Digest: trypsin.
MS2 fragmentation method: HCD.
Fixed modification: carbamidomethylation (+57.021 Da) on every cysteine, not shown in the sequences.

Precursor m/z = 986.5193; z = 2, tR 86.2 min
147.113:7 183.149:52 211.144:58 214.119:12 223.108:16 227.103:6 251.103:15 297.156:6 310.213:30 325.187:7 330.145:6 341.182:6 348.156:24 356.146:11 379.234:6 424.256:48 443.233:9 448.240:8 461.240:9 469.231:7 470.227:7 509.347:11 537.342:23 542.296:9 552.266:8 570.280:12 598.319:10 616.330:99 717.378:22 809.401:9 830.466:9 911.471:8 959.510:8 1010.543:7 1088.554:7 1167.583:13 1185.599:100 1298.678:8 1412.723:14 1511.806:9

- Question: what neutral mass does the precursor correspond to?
  A neutral mass of 1971.024 Da follows from (m/z − 1.00728) × 2.

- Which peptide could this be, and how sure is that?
  SYPIVNIPEELTPAATEK
Probability: 99%

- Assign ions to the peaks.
  * 147.113 = y1
* 448.240 = y4
* 616.330 = y6
* 717.378 = y7
* 830.466 = y8
* 959.510 = y9
* 1088.554 = y10
* 1185.599 = y11
* 1298.678 = y12
* 1412.723 = y13
* 1511.806 = y14
* 251.103 = b2
* 348.156 = b3
* 461.240 = b4
* 598.319 = y6-H2O
* 1167.583 = y11-H2O
* 330.145 = b3-H2O
* 443.233 = b4-H2O
* 542.296 = b5-H2O
* 223.108 = a2
* 183.149 = int. PI-CO
* 211.144 = int. PI
* 214.119 = int. VN
* 227.103 = int. PE
* 310.213 = int. PIV
* 325.187 = int. NIP
* 341.182 = int. TPAA
* 356.146 = int. PEE
* 424.256 = int. PIVN
* 469.231 = int. IPEE
* 470.227 = int. PAATE
* 537.342 = int. PIVNI
* 570.280 = int. PEELT

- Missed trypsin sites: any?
  Missed cleavages: none.

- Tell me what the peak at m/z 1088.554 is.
  m/z 1088.554 is assigned as y10, that is, the last 10 residues (EELTPAATEK), charge 1+.

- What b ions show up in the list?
  b2, b3 and b4.

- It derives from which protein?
  Carboxylic ester hydrolase (LOC106782960, A0A9L0RRU9), residues 383 to 400.